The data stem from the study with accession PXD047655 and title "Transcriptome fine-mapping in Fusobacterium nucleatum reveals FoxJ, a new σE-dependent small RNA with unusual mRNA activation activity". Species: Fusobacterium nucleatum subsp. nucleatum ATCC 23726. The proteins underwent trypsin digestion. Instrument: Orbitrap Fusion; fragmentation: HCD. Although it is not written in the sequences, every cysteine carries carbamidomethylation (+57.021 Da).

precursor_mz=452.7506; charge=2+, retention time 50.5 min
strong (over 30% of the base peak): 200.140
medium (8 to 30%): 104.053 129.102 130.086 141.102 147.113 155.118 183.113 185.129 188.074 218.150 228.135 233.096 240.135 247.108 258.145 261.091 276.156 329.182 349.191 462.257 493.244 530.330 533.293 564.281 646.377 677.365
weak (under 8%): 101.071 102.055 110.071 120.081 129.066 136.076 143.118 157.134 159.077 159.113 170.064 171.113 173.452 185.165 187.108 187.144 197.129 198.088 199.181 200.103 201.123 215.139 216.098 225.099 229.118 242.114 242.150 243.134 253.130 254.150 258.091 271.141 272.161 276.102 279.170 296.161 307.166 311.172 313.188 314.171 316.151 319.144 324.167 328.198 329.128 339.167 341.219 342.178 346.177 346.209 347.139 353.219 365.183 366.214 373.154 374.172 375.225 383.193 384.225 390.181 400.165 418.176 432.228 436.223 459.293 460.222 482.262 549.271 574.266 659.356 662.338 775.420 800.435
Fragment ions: 147.113 y1 +K, 218.150 y2 +A, 349.191 y3 +M, 436.223 y4 +S, 493.244 y5 +G, 564.281 y6 +A, 677.365 y7 +I, 228.135 b2 +NI, 341.219 b3 +I, 129.102 y1-H2O, 130.086 y1-NH3, 201.123 y2-NH3, 659.356 y7-H2O, 200.140 a2, 198.088 int(AGS-H2O), 216.098 int(AGS), 242.150 int(IAG), 258.091 int(GSM-H2O), 276.102 int(GSM), 329.182 int(IAGS), 347.139 int(AGSM), 104.053 immonium M
Candidate: NIIAGSMAK
Confidence in the match: 99%
Modified residues: none | Calculated mass: 903.4848 Da | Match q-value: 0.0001 | Taxon: Fusobacterium nucleatum
Probable co-eluting peptide: MEIASVEK (2+, m/z 453.73): 261.091 b2, 276.156 y2, 374.172 b3, 375.225 y3, 462.257 y4, 533.293 y5, 646.377 y6, 775.420 y7